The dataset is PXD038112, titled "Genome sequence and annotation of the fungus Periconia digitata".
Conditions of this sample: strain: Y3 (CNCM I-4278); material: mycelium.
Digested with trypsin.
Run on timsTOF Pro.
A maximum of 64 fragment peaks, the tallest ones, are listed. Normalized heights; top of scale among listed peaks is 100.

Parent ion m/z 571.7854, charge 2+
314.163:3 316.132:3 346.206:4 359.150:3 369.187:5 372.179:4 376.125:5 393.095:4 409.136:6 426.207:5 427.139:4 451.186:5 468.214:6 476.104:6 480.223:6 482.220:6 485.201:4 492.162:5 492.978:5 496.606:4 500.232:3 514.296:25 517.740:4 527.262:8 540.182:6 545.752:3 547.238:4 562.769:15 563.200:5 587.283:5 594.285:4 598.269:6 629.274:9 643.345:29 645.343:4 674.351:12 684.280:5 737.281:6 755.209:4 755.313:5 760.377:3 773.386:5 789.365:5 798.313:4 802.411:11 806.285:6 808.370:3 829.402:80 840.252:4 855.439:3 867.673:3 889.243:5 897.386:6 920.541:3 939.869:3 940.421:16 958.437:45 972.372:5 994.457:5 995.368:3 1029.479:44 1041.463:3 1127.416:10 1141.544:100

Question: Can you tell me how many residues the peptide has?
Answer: Length: 11 residues.

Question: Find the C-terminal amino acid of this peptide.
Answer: Residue: lysine (K).

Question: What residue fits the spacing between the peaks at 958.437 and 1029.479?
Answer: Observed difference: 71.042. Matching residue: alanine (A). Residue mass: 71.037.

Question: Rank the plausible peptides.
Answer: LAEGEEPAAQK, probability 0.99

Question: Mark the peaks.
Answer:
346.206  y3+
514.296  y5+
829.402  y8+
958.437  y9+
1029.479  y10+
500.232  b5+
629.274  b6+
482.220  b5-H2O+

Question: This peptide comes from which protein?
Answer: Short chain dehydrogenase (PDIGIT_LOCUS4253, A0A9W4U831), residues 210 to 220.